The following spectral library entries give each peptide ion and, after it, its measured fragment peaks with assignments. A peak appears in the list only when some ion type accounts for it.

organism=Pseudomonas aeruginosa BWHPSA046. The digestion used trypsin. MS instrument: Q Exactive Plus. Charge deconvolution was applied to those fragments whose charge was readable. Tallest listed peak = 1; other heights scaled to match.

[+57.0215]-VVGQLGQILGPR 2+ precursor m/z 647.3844
1038.604,1.00 [y10]
129.102,0.65 [a1]
228.170,0.56 [a2]
740.433,0.21 [y7]
256.165,0.13 [b2]
853.523,0.10 [y8]
313.188,0.08 [b3]
101.072,0.07 [imm(Q)]
1137.674,0.07 [y11]
441.246,0.06 [b4]
175.119,0.04 [y1]
299.171,0.04 [int. GQL]
Est. probability: 0.85

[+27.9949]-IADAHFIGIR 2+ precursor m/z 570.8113
1140.618,1.00 [p]
86.097,0.87 [imm(L/I)]
742.438,0.72 [y6]
605.378,0.66 [y5]
110.072,0.59 [imm(H)]
175.119,0.34 [y1]
458.309,0.32 [y4]
345.225,0.22 [y3]
328.151,0.19 [b3]
213.124,0.16 [b2]
928.506,0.14 [y8]
536.246,0.11 [b5]
464.757,0.10 [y8^2]
813.472,0.10 [y7]
683.316,0.10 [b6]
508.253,0.09 [a5]
209.104,0.09 [int. AH]
407.241,0.09 [y7^2]
120.081,0.08 [imm(F)]
500.274,0.08 [y9^2]
310.140,0.04 [b3-H2O]
158.093,0.04 [y1-NH3]
399.188,0.04 [b4]
112.088,0.04 [imm(R-NH3)]
Est. probability: 0.85

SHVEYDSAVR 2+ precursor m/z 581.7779
938.456,1.00 [y8]
225.098,0.92 [b2]
839.387,0.70 [y7]
1162.545,0.56 [p]
324.166,0.29 [b3]
710.345,0.20 [y6]
1075.513,0.14 [y9]
432.254,0.12 [y4]
197.103,0.09 [a2]
175.119,0.08 [y1]
572.768,0.06 [p-H2O^2]
547.282,0.06 [y5]
731.292,0.02 [b6]
207.087,0.02 [b2-H2O]
306.156,0.02 [b3-H2O]
821.381,0.02 [y7-H2O]
Est. probability: 0.99